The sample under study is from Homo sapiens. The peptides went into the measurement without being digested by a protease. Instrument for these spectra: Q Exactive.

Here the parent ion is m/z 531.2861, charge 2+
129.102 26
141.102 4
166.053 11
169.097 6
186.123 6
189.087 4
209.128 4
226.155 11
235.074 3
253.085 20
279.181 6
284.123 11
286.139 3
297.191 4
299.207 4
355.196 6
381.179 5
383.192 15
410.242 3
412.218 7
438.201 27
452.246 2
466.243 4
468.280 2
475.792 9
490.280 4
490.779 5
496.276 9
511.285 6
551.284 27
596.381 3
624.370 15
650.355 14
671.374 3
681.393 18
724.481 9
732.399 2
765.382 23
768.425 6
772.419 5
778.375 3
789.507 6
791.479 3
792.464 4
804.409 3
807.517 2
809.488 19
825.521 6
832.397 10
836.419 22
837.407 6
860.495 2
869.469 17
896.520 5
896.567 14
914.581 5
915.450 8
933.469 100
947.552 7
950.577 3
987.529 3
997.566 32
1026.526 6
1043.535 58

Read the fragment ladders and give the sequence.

The precursor has m/z 531.2861 and charge 2+, which gives a neutral mass of 1060.558 Da.

We read the y series from the C-terminus, starting from water plus a proton (19.018):
y1 166.053: +147.035 = M(+15.99)
y2 253.085: +87.032 = S
y3 381.179: +128.094 = K
y4 438.201: +57.022 = G
y5 551.284: +113.083 = L/I
y6 650.355: +99.071 = V
y7 765.382: +115.027 = D
y8 836.419: +71.037 = A
y9 933.469: +97.050 = P
What remains between the final y ion and the whole peptide (MH+)? 128.10 = K

Beginning at a proton (1.007), read the b ions from the N-terminus:
b2 226.155: +225.148 = perhaps K + P (order unknown)
b3 297.191: +71.036 = A
b4 412.218: +115.027 = D
b5 511.285: +99.067 = V
b6 624.370: +113.085 = L/I
b7 681.393: +57.023 = G
b8 809.488: +128.095 = K
b9 896.520: +87.032 = S
From the final b ion to the whole peptide (MH+ minus water): 147.03 = M(+15.99)

KPADVIGKSM[Oxidation] is the matched peptide, and its calculated mass is 1060.559 Da. The steps do not tell L from I, so the letters chosen there are not shown by the ladders.

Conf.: 99%
Ion assignments: int. PA-CO at 141.102, y1 at 166.053, int. PA at 169.097, int. GK at 186.123, y2-CH4SO at 189.087, b2-NH3 at 209.128, b2 at 226.155, y2-H2O at 235.074, y2 at 253.085, b3-H2O at 279.181, int. PAD at 284.123, int. ADV at 286.139, b3 at 297.191, int. IGK at 299.207, y3 at 381.179, y7++ at 383.192, b4 at 412.218, y4 at 438.201, int. PADVI at 496.276, b5 at 511.285, y5 at 551.284, b6 at 624.370, y6 at 650.355, b7 at 681.393, y7 at 765.382, y8-CH4SO at 772.419, b8-H2O at 791.479, b8-NH3 at 792.464, b8 at 809.488, y8 at 836.419, y9-CH4SO at 869.469, b9 at 896.520, y9-H2O at 915.450, y9 at 933.469